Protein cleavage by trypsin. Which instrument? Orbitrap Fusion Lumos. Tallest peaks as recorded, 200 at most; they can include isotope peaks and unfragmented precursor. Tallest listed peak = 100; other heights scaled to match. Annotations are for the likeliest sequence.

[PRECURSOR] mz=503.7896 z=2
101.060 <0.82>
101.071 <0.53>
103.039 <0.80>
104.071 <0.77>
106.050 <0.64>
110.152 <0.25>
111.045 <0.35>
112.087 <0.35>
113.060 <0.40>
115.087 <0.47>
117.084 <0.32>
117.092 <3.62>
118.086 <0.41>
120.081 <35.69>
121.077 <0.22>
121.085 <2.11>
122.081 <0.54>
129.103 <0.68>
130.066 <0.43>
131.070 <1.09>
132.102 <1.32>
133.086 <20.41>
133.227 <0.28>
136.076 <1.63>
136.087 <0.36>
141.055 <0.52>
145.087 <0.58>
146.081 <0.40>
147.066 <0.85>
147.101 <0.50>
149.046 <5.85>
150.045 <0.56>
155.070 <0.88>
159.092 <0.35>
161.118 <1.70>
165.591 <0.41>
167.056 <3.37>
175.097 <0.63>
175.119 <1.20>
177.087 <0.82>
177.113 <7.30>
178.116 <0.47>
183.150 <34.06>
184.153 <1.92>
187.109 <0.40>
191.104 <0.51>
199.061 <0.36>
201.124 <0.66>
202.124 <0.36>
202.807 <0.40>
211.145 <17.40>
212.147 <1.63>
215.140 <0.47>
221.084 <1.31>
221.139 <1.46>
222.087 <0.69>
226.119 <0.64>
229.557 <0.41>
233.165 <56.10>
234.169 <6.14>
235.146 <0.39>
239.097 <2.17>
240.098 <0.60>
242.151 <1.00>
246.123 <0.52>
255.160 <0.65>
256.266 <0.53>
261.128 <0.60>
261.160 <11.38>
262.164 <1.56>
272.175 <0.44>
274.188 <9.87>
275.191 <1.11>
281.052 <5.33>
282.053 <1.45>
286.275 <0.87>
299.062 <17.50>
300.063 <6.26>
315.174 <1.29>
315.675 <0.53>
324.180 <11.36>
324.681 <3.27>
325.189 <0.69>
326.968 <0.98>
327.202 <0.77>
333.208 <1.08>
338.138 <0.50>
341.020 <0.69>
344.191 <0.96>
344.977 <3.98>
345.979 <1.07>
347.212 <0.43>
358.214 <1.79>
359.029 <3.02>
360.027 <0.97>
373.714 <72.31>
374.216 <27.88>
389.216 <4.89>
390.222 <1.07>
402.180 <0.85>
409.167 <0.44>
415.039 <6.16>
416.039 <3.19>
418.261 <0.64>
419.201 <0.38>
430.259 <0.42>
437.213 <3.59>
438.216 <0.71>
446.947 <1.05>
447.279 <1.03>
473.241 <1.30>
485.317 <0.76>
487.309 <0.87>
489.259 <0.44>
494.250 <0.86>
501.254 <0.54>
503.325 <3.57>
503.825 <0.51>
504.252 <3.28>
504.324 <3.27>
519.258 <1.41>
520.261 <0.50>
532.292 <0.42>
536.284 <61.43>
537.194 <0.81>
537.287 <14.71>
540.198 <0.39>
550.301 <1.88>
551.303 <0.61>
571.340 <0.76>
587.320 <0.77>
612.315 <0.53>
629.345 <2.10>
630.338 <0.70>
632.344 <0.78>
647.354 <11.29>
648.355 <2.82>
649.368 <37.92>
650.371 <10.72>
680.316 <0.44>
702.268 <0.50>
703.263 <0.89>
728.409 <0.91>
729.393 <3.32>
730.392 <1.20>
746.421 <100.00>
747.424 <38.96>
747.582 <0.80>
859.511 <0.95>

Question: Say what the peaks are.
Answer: 746.421 (y6); 373.714 (y6²⁺); 536.284 (y4); 233.165 (a2); 747.424 (y6 13C); 649.368 (y5); 120.081 (imm F); 183.150 (int(LP-CO)); 374.216 (y6²⁺ 13C); 211.145 (int(LP)); 537.287 (y4 13C); 261.160 (b2); 650.371 (y5 13C); 274.188 (y2); 234.169 (a2 13C); 389.216 (y3); 729.393 (y6-NH3); 121.085 (imm F 13C); 629.345 (int(PLFDR)); 184.153 (int(LP-CO) 13C); 358.214 (b3); 212.147 (int(LP) 13C); 262.164 (b2 13C); 519.258 (y4-NH3); 473.241 (int(PLFD)); 730.392 (y6-NH3 13C); 275.191 (y2 13C); 390.222 (y3 13C); 859.511 (y7); 728.409 (y6-H2O); 632.344 (y5-NH3); 325.189 (y5²⁺); 520.261 (y4-NH3 13C); 532.292 (int(LFDR)); 430.259 (y7²⁺); 118.086 (y1); 112.087 (imm R-NH3)

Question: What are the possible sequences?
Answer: FLPLFDRV
Confidence in the match: confident

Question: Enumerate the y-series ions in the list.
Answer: y1, y2, y3, y4, y5, y6 and y7.